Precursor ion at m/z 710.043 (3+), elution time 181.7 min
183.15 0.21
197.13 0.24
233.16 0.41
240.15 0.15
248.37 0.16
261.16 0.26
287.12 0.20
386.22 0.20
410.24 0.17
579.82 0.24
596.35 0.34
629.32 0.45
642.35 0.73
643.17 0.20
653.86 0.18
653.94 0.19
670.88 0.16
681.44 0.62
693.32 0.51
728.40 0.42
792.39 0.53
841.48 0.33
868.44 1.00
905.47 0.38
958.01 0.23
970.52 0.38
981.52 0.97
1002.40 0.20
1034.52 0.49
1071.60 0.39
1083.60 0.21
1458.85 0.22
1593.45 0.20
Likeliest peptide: KVDIADPELLELVEM[+15.9949]ELR [probable, 90%]
PTMs: oxidation on M15 | Molecular formula: C93H158N22O32S | Calculated mass: 2127.1133 Da | Matched intensity: 55% | Bond coverage: 7 of 17 | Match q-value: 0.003 | Organism: Chlorobaculum tepidum | Measured neutral mass: 2127.107 Da
Explained peaks: 693.32 is y5+, 792.39 is y6+, 905.47 is y7+, 1034.52 is y8+, 642.35 is b6+, 868.44 is b8+, 981.52 is b9+, 629.32 is y5-CH4SO+, 728.40 is y6-CH4SO+, 841.48 is y7-CH4SO+, 970.52 is y8-CH4SO+, 1083.60 is y9-CH4SO+

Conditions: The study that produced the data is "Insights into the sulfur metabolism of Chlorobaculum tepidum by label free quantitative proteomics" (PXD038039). The origin of the sample is Chlorobaculum tepidum TLS. Sample details: material: whole cell lysate; time: 40 hours post incubation. Protease used: trypsin. The method of fragmentation was HCD.